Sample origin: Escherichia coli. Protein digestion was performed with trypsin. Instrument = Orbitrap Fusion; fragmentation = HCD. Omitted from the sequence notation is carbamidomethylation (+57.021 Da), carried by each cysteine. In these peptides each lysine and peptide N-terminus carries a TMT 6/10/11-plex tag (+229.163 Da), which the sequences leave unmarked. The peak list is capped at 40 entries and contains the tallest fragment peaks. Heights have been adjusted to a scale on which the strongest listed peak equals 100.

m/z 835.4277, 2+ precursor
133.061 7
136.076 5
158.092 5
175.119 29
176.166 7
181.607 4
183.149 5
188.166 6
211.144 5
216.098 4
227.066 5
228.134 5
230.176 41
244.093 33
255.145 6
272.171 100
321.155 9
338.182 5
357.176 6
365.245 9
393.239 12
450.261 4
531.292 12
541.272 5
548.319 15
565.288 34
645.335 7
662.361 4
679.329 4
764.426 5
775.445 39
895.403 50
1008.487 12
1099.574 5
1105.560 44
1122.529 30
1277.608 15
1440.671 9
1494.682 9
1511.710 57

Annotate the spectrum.
895.403 [b7+], 1105.560 [y10+], 775.445 [y6+], 565.288 [b3+], 1122.529 [b9+], 175.119 [y1+], 1277.608 [y12+], 548.319 [y4+], 531.292 [y4-NH3+], 393.239 [b1+], 1008.487 [b8+], 321.155 [y2-NH3+], 365.245 [a1+], 645.335 [y5-NH3+], 136.076 [imm Y], 338.182 [y2+], 228.134 [int IN], 183.149 [int PL-CO], 211.144 [int PL], 158.092 [y1-NH3+], 216.098 [int GGT], 662.361 [y5+], 450.261 [b2+], 679.329 [b5+]

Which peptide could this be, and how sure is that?
- YGDGGTDINPLYR (99%)

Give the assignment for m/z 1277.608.
m/z 1277.608 is labelled y12+, which refers to the last 12 residues (GDGGTDINPLYR), charge 1+.

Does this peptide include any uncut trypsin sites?
No, none.

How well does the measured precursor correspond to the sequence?
The calculated value is m/z 835.4228, and the resulting error is +5.9 ppm.